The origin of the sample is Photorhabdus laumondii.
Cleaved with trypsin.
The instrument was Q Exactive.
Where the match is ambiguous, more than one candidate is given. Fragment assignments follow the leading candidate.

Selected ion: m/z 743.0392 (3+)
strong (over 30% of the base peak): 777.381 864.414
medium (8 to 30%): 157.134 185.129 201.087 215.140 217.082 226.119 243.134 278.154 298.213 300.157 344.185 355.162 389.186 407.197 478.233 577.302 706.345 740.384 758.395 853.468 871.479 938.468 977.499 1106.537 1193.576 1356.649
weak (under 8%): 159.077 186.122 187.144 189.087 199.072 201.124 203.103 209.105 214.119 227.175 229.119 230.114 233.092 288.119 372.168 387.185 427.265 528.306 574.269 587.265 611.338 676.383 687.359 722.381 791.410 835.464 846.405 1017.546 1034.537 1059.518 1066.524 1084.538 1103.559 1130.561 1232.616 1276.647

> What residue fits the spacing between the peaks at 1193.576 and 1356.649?
Taking the difference yields 163.073, in agreement with tyrosine (Y), residue mass 163.063.

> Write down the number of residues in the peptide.
Residues: 20.

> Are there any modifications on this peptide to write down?
No modifications to list.

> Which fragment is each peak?
278.154 → y2+
407.197 → y3+
478.233 → y4+
577.302 → y5+
706.345 → y6+
777.381 → y7+
864.414 → y8+
977.499 → y9+
1106.537 → y10+
1193.576 → y11+
1356.649 → y12+
185.129 → b2+
298.213 → b3+
528.306 → b5+
758.395 → b7+
871.479 → b8+
1034.537 → b9+
389.186 → y3-H2O+
846.405 → y8-H2O+
611.338 → b6-H2O+
740.384 → b7-H2O+
853.468 → b8-H2O+
1103.559 → b10-H2O+
1232.616 → b11-H2O+
157.134 → a2+
159.077 → int. SA
189.087 → int. SE-CO
199.072 → int. SE-H2O
201.087 → int. AE
201.124 → int. IS
203.103 → int. TT
215.140 → int. LE-CO
217.082 → int. SE
227.175 → int. LL
229.119 → int. EV
243.134 → int. LE
288.119 → int. SAE
300.157 → int. AEV
344.185 → int. LET
387.185 → int. SAEV

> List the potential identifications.
ALLETTELYSEISAEVAEMK (confidence 99%)

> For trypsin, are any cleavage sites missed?
None.